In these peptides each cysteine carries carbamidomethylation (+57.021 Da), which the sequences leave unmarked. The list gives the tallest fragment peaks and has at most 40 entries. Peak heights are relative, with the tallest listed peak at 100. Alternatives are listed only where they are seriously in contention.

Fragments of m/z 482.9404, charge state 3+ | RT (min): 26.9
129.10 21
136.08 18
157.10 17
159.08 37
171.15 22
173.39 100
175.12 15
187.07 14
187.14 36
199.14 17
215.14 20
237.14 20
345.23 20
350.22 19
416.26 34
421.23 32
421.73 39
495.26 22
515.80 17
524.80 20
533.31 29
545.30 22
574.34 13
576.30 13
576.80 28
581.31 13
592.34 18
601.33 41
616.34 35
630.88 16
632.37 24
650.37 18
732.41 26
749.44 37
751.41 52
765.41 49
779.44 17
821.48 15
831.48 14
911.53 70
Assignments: 175.12 = y1 +R | 345.23 = y3 +IG | 416.26 = y4 +A | 545.30 = y5 +Q[Deamidated] | 616.34 = y6 +A | 911.53 = y9 +PVV | 524.80 = y10^2 +H | 574.34 = y11^2 +V | 630.88 = y12^2 +I | 187.07 = b2 +GE | 732.41 = b7 | 831.48 = b8 +V | 159.08 = a2 | 350.22 = IVH internal
First choice: GEIVHPVVAQ[Deamidated]AIGR, 0.99
Mods: deamidation on Q10 | Elemental formula: C64H107N19O19 | Theoretical neutral mass: 1445.7991 Da | Precursor error: +0.2 ppm | Matched intensity: 33% | Bond coverage: 10 of 13 | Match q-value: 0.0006 | Source protein: Alanine dehydrogenase 1 (ald, A0A0D8FYF4)

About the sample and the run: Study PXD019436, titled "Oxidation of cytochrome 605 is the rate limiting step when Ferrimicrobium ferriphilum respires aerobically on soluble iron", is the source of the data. The biological material was derived from Ferrimicrobium acidiphilum DSM 19497. Conditions of this sample: run type: fraction series; strain: DSM 19497; material: cells; fraction: basic reverse phase fraction 09. Protein digestion was performed with trypsin. Instrument used: Orbitrap Fusion. Fragmentation used: HCD.